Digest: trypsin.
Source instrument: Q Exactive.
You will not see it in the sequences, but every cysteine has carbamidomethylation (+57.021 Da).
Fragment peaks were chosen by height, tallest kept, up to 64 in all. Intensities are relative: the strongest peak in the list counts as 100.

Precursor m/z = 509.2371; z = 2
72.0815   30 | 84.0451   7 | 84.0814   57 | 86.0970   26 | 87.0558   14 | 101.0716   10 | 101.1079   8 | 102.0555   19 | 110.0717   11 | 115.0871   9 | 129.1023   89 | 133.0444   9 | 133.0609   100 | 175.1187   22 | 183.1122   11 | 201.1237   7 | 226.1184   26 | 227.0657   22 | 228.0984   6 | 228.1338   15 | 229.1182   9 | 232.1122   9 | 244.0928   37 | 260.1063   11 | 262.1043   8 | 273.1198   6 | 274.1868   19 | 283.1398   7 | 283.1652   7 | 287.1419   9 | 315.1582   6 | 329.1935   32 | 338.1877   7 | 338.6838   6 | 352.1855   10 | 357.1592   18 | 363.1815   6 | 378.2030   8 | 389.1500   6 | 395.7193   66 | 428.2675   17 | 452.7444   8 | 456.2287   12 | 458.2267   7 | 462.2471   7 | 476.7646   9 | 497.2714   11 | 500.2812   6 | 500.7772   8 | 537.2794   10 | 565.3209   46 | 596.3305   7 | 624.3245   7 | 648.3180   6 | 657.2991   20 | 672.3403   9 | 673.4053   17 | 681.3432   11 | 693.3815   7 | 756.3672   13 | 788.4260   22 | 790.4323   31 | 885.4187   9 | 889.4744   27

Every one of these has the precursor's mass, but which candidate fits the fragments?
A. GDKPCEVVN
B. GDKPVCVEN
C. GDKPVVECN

GDKPVCVEN, choice B.

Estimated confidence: 99%
Fragment assignments: y1 133.0609, y2 262.1043, b5 497.2714, b6 657.2991, b7 756.3672, b8 885.4187, y2-H2O 244.0928, b3-H2O 283.1398, PVC internal 357.1592, CVE internal 389.1500, PVCV internal 456.2287, immonium V 72.0815, immonium E-H2O 84.0451, immonium K-NH3 84.0814, immonium N 87.0558, immonium K 101.1079, immonium E 102.0555, immonium C(cam) 133.0444